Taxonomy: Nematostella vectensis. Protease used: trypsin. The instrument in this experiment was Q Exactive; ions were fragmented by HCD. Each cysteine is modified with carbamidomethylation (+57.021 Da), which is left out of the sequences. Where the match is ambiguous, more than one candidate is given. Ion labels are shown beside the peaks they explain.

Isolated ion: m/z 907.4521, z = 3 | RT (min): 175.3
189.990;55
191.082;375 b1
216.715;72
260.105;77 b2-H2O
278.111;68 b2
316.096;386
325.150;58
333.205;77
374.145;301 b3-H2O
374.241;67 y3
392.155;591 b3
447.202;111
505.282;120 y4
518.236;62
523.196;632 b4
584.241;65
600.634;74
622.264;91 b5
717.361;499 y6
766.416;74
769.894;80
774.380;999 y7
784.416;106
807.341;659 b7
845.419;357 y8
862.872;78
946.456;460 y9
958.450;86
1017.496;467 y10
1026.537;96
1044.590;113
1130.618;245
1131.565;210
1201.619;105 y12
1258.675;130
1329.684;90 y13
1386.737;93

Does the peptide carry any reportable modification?
Yes. On the peptide: carbamylation on the N-terminus.

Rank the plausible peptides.
(carb)-FSNMVNAIGAETIQAIATAGPDMQVK
Match probability: 0.90

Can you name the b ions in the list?
b1, b2, b3, b4, b5 and b7.

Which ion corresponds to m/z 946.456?
The signal at m/z 946.456 corresponds to y9, namely the last 9 residues (TAGPDMQVK), charge 1+.